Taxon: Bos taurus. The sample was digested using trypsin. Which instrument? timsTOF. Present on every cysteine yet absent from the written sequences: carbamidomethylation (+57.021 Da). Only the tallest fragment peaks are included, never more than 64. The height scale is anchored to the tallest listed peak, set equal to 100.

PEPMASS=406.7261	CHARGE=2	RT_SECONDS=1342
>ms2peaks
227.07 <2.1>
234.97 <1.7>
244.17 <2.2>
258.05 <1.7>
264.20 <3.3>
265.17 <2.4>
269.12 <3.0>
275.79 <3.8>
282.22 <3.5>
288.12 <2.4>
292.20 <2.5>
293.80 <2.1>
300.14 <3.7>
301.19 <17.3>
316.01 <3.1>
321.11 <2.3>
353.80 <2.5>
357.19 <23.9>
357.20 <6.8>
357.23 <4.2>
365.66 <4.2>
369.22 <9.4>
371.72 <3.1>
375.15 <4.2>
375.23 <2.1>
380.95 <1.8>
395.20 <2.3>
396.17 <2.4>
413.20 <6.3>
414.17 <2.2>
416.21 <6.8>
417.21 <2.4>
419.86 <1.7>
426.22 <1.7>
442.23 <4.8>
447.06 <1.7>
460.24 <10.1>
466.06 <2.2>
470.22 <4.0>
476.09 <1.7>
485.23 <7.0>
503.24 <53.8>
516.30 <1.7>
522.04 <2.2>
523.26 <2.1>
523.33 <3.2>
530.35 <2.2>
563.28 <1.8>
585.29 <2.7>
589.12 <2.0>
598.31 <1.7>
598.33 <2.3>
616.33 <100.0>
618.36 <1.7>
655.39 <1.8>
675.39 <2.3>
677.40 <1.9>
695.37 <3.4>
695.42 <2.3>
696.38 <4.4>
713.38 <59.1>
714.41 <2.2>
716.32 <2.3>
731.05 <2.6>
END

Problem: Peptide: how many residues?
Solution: Number of residues: 8.

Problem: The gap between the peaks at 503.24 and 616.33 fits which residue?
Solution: A gap of 113.09 fits leucine or isoleucine (L/I), residue mass 113.08.

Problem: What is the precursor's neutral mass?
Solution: The expression (m/z − 1.00728) × 2 evaluates to 811.438 Da.

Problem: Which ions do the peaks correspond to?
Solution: 301.19 -> y3 +GPK, 416.21 -> y4 +D, 503.24 -> y5 +S, 616.33 -> y6 +L, 713.38 -> y7 +P, 357.19 -> y7²⁺, 485.23 -> y5-H2O, 598.31 -> y6-H2O, 695.37 -> y7-H2O, 292.20 -> b3-H2O, 282.22 -> a3, 413.20 -> internal PLSD, 470.22 -> internal PLSDG

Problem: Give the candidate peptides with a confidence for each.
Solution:
1) VPLSDGPK	99%